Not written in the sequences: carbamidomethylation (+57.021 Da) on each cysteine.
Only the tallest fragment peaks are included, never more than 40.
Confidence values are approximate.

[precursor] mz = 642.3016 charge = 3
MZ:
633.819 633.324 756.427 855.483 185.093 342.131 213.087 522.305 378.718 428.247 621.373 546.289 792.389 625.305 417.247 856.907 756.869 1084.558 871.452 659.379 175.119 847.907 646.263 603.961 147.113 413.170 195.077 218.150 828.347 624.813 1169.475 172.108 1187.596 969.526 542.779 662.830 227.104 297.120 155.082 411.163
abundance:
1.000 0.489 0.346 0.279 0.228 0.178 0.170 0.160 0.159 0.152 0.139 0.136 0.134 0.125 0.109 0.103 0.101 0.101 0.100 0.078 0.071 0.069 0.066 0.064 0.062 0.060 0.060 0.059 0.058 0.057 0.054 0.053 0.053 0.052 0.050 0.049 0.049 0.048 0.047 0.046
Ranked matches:
  DPEATSHSTQDPLEAQAK (99%)
Modifications: none; Bonds covered: 13 of 17; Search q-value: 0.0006; Protein: Plasma protease C1 inhibitor (Serping1, P97290); Protein's organism: Mus musculus; Measured neutral mass: 1923.883 Da; Order not fixed by the main ion series: T5-S6, S8-Q10, A15-Q16
Peak labels: y7+ at 756.427, a2+ at 185.093, b3+ at 342.131, b2+ at 213.087, y7++ at 378.718, y5+ at 546.289, y15++ at 792.389, y4+ at 417.247, y16++ at 856.907, y14++ at 756.869, y8+ at 871.452, y6+ at 659.379, y16-H2O++ at 847.907, y17+++ at 603.961, y1+ at 147.113, b4+ at 413.170, b2-H2O+ at 195.077, y2+ at 218.150, b11+ at 1169.475, y11+ at 1187.596, y12++ at 662.830, internal-PE at 227.104

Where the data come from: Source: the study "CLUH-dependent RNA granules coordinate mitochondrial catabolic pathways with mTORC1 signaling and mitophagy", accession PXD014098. Source organism: Mus musculus. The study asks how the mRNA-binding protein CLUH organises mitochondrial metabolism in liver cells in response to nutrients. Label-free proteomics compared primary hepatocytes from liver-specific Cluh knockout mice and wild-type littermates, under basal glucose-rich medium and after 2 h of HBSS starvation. Experimental condition: material: primary hepatocytes; genotype: liver-specific Cluh knockout. Digestion was done with trypsin. Note that the data were acquired on Q Exactive with HCD fragmentation.